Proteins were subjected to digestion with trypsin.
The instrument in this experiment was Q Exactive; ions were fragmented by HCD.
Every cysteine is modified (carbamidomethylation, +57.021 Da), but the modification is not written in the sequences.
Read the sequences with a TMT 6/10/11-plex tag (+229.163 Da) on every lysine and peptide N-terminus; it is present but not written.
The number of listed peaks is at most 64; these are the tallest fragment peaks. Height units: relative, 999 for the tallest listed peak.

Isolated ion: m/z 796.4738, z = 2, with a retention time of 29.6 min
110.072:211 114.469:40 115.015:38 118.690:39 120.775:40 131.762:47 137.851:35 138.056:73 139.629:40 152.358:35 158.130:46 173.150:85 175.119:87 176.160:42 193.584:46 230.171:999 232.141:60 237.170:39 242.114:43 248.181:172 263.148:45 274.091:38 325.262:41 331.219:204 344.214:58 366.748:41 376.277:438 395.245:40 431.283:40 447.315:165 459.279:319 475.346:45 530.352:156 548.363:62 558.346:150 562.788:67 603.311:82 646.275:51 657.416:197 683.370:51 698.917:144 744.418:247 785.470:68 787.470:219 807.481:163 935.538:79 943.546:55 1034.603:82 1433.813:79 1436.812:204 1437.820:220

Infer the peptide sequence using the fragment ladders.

The precursor sits at m/z 796.4738 with charge 2+, so the neutral mass is 1590.933 Da.

Stepping through the y ions from the C-terminus, beginning from water plus a proton (19.018):
y1 376.277: +357.259 = K(+229.16)
y2 447.315: +71.038 = A
y3 548.363: +101.048 = T
y ion 807.481: +259.118 = a gap consistent with C(+57.02) + V, or M + Q
y ion 935.538: +128.057 = Q
y ion 1034.603: +99.065 = V
From the last y ion up to MH+: 557.34 = an unread stretch

The b series goes from the N-terminus, and its starting value is a proton (1.007):
b1 331.219: +330.212 = T with the terminal +229.16
b2 459.279: +128.060 = Q
b3 558.346: +99.067 = V
b4 657.416: +99.070 = V
b5 785.470: +128.054 = Q
b7 943.546: +158.076 = a gap consistent with A + S, or G + T

Across the two ladders, b 943.546 to the complement of y 548.363: 101.04 = T

Sequence with mass gaps: TQVVQ<158.076>TTAK.

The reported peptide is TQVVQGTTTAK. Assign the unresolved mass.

GT accounts for the 158.076 gap (calc. 158.069).
The peptide's calculated mass is 1590.935 Da.

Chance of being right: 0.99
Peak annotations:
intact tag: 230.171
b1: 331.219
y1: 376.277
a2: 431.283
y2: 447.315
b2: 459.279
a3: 530.352
y3: 548.363
b3: 558.346
b4: 657.416
b5: 785.470
p-H2O²⁺: 787.470
y6: 807.481
y7: 935.538
b7: 943.546
y8: 1034.603